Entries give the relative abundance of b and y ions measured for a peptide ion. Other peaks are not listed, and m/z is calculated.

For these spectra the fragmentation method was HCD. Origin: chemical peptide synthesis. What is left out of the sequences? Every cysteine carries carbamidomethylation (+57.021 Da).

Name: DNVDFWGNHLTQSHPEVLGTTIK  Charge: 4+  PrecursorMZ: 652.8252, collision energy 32
147.11 31 [y1]; 230.08 100 [b2]; 260.20 8 [y2]; 329.15 7 [b3]; 361.24 4 [y3]
444.17 4 [b4]; 479.28 34 [y9²⁺]; 519.31 9 [y5]; 547.81 5 [y10²⁺]; 554.31 6 [y15³⁺]
592.32 8 [y16³⁺]; 611.33 27 [y17³⁺]; 632.40 7 [y6]; 655.36 3 [y12²⁺]; 673.35 41 [y18³⁺]
705.88 16 [y13²⁺]; 722.38 45 [y19³⁺]; 731.47 10 [y7]; 760.72 47 [y20³⁺]; 762.43 19 [y14²⁺]
793.74 21 [y21³⁺]; 830.95 8 [y15²⁺]; 860.51 6 [y8]; 887.98 10 [y16²⁺]; 916.49 28 [y17²⁺]
957.56 49 [y9]; 1009.53 8 [y18²⁺]; 1410.76 3 [y13]

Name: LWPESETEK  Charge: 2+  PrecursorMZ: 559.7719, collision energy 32
147.11 4 [y1]; 300.17 18 [b2]; 377.20 6 [y3]; 410.19 36 [y7²⁺]; 593.28 16 [y5]
722.32 9 [y6]; 819.37 100 [y7]

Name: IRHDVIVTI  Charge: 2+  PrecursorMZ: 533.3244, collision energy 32
132.10 16 [y1]; 233.15 77 [y2]; 261.64 10 [b4²⁺]; 270.19 4 [b2]; 311.18 39 [b5²⁺]
332.22 5 [y3]; 367.72 33 [b6²⁺]; 407.25 2 [b3]; 417.25 16 [b7²⁺]; 467.78 7 [b8²⁺]
476.78 3 [y8²⁺]; 522.28 29 [b4]; 621.35 82 [b5]; 734.43 100 [b6]; 833.50 73 [b7]
934.55 6 [b8]; 952.56 1 [y8]